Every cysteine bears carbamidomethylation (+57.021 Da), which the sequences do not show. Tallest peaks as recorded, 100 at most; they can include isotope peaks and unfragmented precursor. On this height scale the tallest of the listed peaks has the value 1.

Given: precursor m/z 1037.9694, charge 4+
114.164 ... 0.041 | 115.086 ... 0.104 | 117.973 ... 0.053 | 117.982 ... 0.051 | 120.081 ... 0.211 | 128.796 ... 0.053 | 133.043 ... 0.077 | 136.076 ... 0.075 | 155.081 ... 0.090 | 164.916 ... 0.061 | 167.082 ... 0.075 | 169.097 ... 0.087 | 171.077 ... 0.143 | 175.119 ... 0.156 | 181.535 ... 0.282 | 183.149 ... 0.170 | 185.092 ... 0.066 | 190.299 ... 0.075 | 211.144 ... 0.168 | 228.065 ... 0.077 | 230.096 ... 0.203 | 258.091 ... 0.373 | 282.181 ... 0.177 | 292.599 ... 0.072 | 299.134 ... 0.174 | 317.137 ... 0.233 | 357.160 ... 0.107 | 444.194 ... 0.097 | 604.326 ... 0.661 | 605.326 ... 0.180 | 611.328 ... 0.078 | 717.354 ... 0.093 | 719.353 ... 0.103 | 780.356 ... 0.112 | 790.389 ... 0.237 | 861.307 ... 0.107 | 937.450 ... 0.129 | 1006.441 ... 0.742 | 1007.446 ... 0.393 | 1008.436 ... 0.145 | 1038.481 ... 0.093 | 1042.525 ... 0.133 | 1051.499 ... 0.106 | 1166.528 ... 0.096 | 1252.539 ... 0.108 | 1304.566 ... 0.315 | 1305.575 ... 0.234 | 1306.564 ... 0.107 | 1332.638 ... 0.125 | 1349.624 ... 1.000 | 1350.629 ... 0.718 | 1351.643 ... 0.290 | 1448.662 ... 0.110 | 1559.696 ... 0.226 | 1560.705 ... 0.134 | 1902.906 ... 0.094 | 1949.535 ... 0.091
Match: CRPGFVSSDPSNPASPCVSCPCPLAVPSNNFADGCVLR
Probability: 90%
Alternative assignments: -
Formula: C173H270N52O57S5; Monoisotopic mass: 4147.8431 Da; Matched intensity: 77%; Backbone bonds with an ion: 12 of 37; Precursor neutral mass: 4147.848 Da; Residues whose order the peaks leave open: C1-R2, P3-V6, S7-D9, P10-N12, P13-S15, P16-V26, P27-N29, G34-L37
Explained peaks: y12 1349.624, b9 1006.441, y12 M+1 1350.629, y5 604.326, b9 M+1 1007.446, internal-PC 258.091, b12 1304.566, y12 M+2 1351.643, y7 790.389, b12 M+1 1305.575, b2 317.137, b15 1559.696, imm. F 120.081, internal-PC-CO 230.096, y5 M+1 605.326, internal-PLA 282.181, b2-H2O 299.134, internal-PL-CO 183.149, internal-PL 211.144, y1 175.119, b15 M+1 1560.705, y8 937.450, b15 2+ 780.356, internal-PCV 357.160, y9 1051.499, y6 719.353, internal-SPCV 444.194, b6 717.354, internal-PG 155.081, internal-PA 169.097, a1 133.043, internal-PS-H2O 167.082, internal-PS 185.092

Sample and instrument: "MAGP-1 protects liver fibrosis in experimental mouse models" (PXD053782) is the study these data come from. The sample derives from Mus musculus. Liver decellularized with NaCl then SDS and acetone wash; reduced, alkylated, PNGase F deglycosylated, digested with Lys-C and trypsin, C18 desalted; nanoLC on C18 column, Orbitrap Eclipse with FAIMS, label-free DDA with HCD. Recorded for this sample: material: liver extracellular matrix scaffold; genotype: wild type (Mfap2+/+ littermate); treatment: carbon tetrachloride (CCl4) injection; time: 8 weeks of CCl4; extract: decellularized insoluble matrix, in-solution digest. Digest: trypsin. Fragmentation mode: HCD.